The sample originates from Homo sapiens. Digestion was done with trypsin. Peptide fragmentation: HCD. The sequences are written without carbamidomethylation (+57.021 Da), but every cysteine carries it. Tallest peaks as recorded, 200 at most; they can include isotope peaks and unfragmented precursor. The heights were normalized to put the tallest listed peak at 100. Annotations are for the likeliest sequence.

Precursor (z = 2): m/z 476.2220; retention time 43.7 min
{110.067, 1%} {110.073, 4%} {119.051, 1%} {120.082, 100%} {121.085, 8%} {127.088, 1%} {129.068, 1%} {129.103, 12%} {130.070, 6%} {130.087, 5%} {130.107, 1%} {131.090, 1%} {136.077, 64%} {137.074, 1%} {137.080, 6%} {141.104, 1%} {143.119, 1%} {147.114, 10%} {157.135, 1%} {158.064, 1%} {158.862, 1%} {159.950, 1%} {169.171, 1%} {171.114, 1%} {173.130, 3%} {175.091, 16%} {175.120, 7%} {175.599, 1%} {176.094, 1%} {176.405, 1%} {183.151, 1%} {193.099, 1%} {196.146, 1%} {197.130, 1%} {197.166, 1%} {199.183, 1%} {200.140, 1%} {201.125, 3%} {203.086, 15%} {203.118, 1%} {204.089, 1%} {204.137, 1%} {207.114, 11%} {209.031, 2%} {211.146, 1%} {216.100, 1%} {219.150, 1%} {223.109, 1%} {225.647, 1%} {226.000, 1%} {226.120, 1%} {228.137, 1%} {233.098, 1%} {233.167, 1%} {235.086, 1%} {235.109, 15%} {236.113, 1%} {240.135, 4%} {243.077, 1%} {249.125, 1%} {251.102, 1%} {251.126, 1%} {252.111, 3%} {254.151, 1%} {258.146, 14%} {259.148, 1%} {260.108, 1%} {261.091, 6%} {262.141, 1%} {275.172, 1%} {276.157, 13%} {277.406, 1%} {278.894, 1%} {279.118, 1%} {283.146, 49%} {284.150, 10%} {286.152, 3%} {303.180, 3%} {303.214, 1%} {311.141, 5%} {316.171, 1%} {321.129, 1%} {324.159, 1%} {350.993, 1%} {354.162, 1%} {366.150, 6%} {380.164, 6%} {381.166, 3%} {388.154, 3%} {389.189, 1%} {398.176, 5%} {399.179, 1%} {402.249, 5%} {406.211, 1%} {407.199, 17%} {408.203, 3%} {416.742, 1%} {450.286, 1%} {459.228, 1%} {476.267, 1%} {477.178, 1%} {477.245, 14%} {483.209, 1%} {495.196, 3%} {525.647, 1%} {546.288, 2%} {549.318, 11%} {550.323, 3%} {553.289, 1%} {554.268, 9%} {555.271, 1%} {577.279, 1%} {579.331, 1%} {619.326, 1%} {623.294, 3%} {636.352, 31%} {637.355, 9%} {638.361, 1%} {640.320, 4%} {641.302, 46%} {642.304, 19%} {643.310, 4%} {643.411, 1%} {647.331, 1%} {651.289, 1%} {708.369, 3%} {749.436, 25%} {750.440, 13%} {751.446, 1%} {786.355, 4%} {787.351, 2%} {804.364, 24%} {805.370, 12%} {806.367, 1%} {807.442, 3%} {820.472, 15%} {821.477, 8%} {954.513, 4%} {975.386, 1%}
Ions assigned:
147.114: y1
276.157: y2
407.199: y3
554.268: y4
641.302: y5
804.364: y6
311.141: b2
398.176: b3
129.103: y1-H2O
130.087: y1-NH3
258.146: y2-H2O
389.189: y3-H2O
623.294: y5-H2O
786.355: y6-H2O
380.164: b3-H2O
283.146: a2
207.114: int SF-CO
223.109: int YS-CO
233.098: int MQ[Deamidated]-CO
235.109: int SF
251.102: int YS
261.091: int MQ[Deamidated]
279.118: int FM
366.150: int SFM
495.196: int SFMQ[Deamidated]
120.082: immonium F
136.077: immonium Y
121.085: immonium F isotope
130.107: y1-H2O isotope
131.090: y1-NH3 isotope
137.080: immonium Y isotope
236.113: int SF isotope
259.148: y2-H2O isotope
284.150: a2 isotope
381.166: b3-H2O isotope
399.179: b3 isotope
408.203: y3 isotope
555.271: y4 isotope
642.304: y5 isotope
643.310: y5 2nd isotope
787.351: y6-H2O isotope
805.370: y6 isotope
806.367: y6 2nd isotope
Best candidate: FYSFMQ[Deamidated]K
How sure: 0.99
Other candidates: -
Modifications: deamidation on Q6
Formula: C46H62N8O12S
Theoretical neutral mass: 950.4208 Da
Mass error: +9.1 ppm
Bond coverage: 6 of 6
Source protein: Cytochrome P450 1A1 (CYP1A1, P04798)
Residues: 258-264
Protein's organism: Homo sapiens